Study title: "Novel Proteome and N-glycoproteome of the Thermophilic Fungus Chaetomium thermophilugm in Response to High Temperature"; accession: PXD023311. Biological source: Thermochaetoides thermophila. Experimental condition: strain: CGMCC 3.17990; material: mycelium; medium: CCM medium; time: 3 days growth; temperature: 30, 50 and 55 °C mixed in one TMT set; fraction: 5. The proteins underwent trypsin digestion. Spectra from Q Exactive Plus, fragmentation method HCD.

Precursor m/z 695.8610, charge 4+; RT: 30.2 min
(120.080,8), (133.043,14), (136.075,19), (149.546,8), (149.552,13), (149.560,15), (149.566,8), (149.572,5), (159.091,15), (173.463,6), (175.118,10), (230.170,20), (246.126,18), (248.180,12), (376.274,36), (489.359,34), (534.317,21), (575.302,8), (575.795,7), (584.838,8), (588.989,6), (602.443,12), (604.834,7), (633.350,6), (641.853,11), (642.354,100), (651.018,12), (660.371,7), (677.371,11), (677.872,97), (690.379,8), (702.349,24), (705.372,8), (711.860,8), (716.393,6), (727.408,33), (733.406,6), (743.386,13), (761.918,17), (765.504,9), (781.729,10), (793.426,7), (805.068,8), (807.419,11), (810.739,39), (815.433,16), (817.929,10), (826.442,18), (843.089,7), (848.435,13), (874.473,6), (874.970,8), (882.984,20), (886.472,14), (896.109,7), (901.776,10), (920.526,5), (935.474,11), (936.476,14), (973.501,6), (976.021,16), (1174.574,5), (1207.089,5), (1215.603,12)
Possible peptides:
  (tmt)-LEDDIASNSPDLDSNAEYILK(tmt) | 90%
PTMs: a TMT 6/10/11-plex tag on the N-terminus and a TMT 6/10/11-plex tag on K21
Explained intensity: 20%
Cleavages seen: 9 of 20
Protein: Tubulin-specific chaperone A (CTHT_0054210, G0SBN5)
Protein positions: 38-58
Taxon: Chaetomium thermophilum
Measured neutral mass: 2779.415 Da
Residues whose order the peaks leave open: L1-D4, N8-S9, P10-E17
Ions assigned: 376.274 y1, 489.359 y2, 602.443 y3, 765.504 y4, 702.349 b4, 815.433 b5, 886.472 b6, 973.501 b7, 1174.574 b9, 136.075 immonium Y, 230.170 cleaved tag